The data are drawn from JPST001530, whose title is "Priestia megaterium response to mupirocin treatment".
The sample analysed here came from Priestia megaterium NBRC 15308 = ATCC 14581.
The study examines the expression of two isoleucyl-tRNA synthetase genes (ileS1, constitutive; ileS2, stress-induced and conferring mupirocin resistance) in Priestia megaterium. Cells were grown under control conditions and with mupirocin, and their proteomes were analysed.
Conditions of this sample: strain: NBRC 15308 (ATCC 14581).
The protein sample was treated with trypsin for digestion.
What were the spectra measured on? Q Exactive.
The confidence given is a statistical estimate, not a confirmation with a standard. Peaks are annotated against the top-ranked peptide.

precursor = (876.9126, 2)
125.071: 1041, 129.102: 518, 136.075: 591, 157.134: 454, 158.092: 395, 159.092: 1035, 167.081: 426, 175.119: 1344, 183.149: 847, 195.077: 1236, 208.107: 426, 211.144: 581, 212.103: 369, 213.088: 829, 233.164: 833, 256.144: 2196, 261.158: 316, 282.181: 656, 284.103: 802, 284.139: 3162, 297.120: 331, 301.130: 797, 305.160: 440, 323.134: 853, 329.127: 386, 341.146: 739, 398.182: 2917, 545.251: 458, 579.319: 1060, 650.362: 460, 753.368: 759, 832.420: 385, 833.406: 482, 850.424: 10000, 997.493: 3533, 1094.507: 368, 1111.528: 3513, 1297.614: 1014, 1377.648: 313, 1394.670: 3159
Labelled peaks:
175.119: y1 +R
579.319: y5
650.362: y6 +A
753.368: y7 +C
850.424: y8 +P
997.493: y9 +F
1111.528: y10 +N
1297.614: y11 +W
1394.670: y12 +P
158.092: y1-NH3
305.160: y2-NH3
832.420: y8-H2O
833.406: y8-NH3
1094.507: y10-NH3
1377.648: y12-NH3
213.088: b2-H2O
341.146: b3-H2O
233.164: IF-CO internal
256.144: PW-CO internal
261.158: IF internal
284.139: PW internal
301.130: WN internal
329.127: PCAG internal
398.182: PWN internal
545.251: PWNF internal
159.092: imm. W
Match: ETQPWNFPCAGSIFR
Certainty: confident, 99%
Mods: none | Calculated mass: 1751.8090 Da | Precursor mass error: +1.0 ppm | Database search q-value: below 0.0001 | Organism: Priestia megaterium | Measured neutral mass: 1751.811 Da | Order not fixed by the main ion series: E1-Q3, G11-F14